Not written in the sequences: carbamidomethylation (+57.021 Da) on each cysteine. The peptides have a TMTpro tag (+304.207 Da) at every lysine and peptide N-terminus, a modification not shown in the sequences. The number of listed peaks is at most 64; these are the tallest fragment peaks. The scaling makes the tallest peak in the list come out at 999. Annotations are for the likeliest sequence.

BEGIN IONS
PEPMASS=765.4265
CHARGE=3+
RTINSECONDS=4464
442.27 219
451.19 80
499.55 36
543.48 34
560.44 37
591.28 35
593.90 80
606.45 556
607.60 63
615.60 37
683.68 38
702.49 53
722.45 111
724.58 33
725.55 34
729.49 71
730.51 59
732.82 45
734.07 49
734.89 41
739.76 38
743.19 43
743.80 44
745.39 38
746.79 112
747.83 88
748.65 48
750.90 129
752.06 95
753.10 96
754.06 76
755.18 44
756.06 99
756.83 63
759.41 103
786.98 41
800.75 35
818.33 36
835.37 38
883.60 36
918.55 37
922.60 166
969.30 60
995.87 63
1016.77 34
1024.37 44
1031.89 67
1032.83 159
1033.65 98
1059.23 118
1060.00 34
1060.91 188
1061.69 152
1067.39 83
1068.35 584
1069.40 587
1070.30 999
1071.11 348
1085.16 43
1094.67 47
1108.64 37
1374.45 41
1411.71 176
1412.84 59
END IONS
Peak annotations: 883.60 is y2 +KK | 442.27 is y2^2+ | 786.98 is y9^2+ | 722.45 is b5 | 835.37 is b6 +I | 1108.64 is b9 +GSE | 1411.71 is b12 +TSD | 922.60 is b13^2+ +K | 759.41 is p-H2O^3+ | 1412.84 is b12 13C
Interpretation: SGSGEIGSETSDKK
How sure: secure, 99%
Mods: only the fixed ones | Formula: C78[13C]21H167N19[15N]6O35 | Explained intensity: 14% | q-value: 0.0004 | Neutral mass: 2293.258 Da

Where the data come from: Sample origin: Homo sapiens. Experimental condition: strain: HEK293A; material: cells; extract: streptavidin pulldown of biotinylated proteins; multiplexed conditions: Galphaq(Q209L)-TurboID, Galphaq(wild type)-TurboID, TurboID-CaaX control. The proteins had been digested by trypsin. Instrument: Orbitrap Fusion; fragmentation: CID. MS2 resolution: low (0.5 m/z tolerance).